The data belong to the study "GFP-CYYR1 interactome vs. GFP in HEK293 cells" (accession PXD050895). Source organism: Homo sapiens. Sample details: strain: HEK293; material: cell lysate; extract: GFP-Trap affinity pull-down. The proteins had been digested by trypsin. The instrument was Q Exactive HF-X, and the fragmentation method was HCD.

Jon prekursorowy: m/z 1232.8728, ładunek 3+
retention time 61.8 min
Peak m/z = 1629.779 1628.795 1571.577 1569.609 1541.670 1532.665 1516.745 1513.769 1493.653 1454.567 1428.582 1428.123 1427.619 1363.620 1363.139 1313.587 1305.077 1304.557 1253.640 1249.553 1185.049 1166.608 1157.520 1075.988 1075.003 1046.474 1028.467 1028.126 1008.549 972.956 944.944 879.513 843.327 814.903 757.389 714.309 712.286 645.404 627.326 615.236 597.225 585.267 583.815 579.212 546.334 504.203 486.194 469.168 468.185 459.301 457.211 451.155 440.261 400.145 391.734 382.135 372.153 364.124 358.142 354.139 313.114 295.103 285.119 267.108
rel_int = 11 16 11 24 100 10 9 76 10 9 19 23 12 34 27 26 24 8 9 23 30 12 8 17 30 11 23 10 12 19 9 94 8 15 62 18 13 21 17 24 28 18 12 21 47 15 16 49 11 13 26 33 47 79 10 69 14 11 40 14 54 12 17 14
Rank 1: (-17.03)-QGSGSSQPMEVQEGYGFGSGDDPYSSAEPHVSGVKR
Probability correct: 99%
Modifications: cyclisation to pyroglutamate on the N-terminus; Theoretical neutral mass: 3695.6070 Da; Precursor error: -2.8 ppm; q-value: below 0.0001; From protein: Transcription intermediary factor 1-beta (TRIM28, Q13263); Neutral mass: 3695.597 Da; Residues whose order the peaks leave open: Q1-G4, S6-Q7, G14-Y15, G18-D21, P23-Y24, S26-A27, G33-R36
Assigned peaks: 285.12 (a(4)), 295.10 (b(4)-18), 313.11 (b(4)), 358.14 (PME internal), 372.15 (a(5)), 382.14 (b(5)-18), 391.73 (y(7)^2), 400.15 (b(5)), 440.26 (y(8)^2), 457.21 (PMEV internal), 459.30 (y(4)), 469.17 (b(6)-18), 546.33 (y(5)), 583.82 (y(11)^2), 585.27 (PMEVQ internal), 597.23 (b(7)-18), 615.24 (b(7)), 627.33 (y(12)^2), 645.40 (y(6)), 712.29 (b(8)), 714.31 (PMEVQE internal), 757.39 (y(14)^2), 814.90 (y(15)^2), 843.33 (b(9)), 879.51 (y(8)), 972.96 (y(19)^2), 1008.55 (y(9)), 1046.47 (y(20)^2), 1075.00 (y(21)^2), 1166.61 (y(11)), 1185.05 (y(23)^2), 1249.55 (y(24)^2), 1253.64 (y(12)), 1305.08 (y(25)-17^2), 1313.59 (y(25)^2), 1363.14 (y(26)^2), 1513.77 (y(14)), 1532.67 (y(29)-18^2), 1541.67 (y(29)^2), 1628.80 (y(15))